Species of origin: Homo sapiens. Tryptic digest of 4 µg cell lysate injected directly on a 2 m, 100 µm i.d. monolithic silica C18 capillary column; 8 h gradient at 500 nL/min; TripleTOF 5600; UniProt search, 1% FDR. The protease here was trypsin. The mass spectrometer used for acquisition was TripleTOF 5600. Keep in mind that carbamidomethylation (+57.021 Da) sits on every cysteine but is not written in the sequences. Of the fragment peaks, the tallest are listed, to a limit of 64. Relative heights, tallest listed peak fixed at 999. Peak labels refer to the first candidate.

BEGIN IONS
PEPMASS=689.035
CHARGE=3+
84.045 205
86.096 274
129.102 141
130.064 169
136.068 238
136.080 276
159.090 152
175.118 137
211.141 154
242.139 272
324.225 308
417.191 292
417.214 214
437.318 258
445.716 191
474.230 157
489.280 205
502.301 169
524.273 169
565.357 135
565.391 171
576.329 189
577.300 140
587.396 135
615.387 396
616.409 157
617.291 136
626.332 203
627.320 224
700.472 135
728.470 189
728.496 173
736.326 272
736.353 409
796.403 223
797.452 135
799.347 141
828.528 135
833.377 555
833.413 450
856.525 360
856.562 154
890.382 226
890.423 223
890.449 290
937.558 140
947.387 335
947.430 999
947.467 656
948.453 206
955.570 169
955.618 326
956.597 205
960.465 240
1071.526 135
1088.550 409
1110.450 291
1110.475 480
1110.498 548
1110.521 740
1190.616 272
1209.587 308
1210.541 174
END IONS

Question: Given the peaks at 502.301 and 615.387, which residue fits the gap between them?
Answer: Delta = 113.086; match: leucine or isoleucine (L/I) (residue mass 113.084).

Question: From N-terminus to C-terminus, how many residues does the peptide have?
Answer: The peptide has 18 residues.

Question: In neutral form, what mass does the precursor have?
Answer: Result 2064.083 Da; calc: (m/z − 1.00728) × 3.

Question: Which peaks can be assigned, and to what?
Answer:
ion	m/z
y1	175.118
y4	489.280
y6	736.353
y7	833.377
y8	890.423
y8(2+)	445.716
y9	947.430
y9(2+)	474.230
y10	1110.498
y11	1209.587
b4	502.301
b5	615.387
b6	728.470
b7	856.525
a6	700.472
a7	828.528
imm. Q-NH3	84.045
imm. L/I	86.096

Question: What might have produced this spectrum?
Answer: KYPLLIQVYGGPCSQSVR (prob. 0.99)

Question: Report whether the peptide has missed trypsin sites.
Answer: Missed cleavages: 1; C-terminal to K1.

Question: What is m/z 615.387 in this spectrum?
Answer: m/z 615.387 represents b5, namely the first 5 residues (KYPLL), charge 1+.

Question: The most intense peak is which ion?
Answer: m/z 947.430 is assigned as y9, that is, the last 9 residues (GGPCSQSVR), charge 1+.

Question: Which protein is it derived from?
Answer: Prolyl endopeptidase FAP (FAP, Q12884), residues 533 to 550.